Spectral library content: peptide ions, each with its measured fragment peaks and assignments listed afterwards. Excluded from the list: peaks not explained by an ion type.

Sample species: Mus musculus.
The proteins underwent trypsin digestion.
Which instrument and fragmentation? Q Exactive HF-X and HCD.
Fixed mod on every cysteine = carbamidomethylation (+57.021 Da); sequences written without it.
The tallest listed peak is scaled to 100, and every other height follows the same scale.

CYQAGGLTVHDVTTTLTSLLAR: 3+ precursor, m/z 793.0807
101.071 = 22 [immonium Q]
110.072 = 16 [immonium H]
133.044 = 20 [a1]
136.076 = 13 [immonium Y]
175.120 = 10 [y1]
201.125 = 12 [internal-TV]
215.139 = 9 [internal-LT]
296.107 = 100 [a2]
324.102 = 36 [b2]
452.158 = 40 [b3]
559.355 = 9 [y5]
660.404 = 22 [y6]
714.396 = 20 [y13^2]
773.495 = 10 [y7]
787.407 = 11 [p-17^3]
874.532 = 15 [y8]
928.023 = 36 [y18^2]
963.538 = 52 [y19^2]
975.576 = 18 [y9]
1018.552 = 14 [y20-18^2]
1019.060 = 39 [y20-17^2]
1027.571 = 25 [y20^2]
1076.629 = 16 [y10]
1175.691 = 14 [y11]
1290.723 = 13 [y12]
1427.775 = 15 [y13]
Probability: 99%

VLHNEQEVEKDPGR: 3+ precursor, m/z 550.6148
102.055 = 10 [immonium E]
110.072 = 34 [immonium H]
175.119 = 13 [y1]
185.165 = 25 [a2]
329.193 = 100 [y3]
350.220 = 17 [b3]
400.715 = 13 [y7^2]
444.216 = 17 [y4]
479.896 = 38 [y12^3]
480.231 = 39 [y12^3+i]
517.586 = 11 [y13^3]
572.322 = 13 [y5]
661.325 = 10 [b11^2]
719.331 = 19 [y12^2]
850.404 = 15 [b7]
Probability: 99%

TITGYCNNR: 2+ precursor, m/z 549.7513
133.043 = 6 [immonium C(cam)]
136.076 = 20 [immonium Y]
175.119 = 8 [y1]
187.144 = 100 [a2]
215.139 = 28 [b2]
386.178 = 6 [y3-17]
563.235 = 14 [y4]
726.304 = 10 [y5]
783.320 = 27 [y6]
884.368 = 79 [y7]
Probability: 90%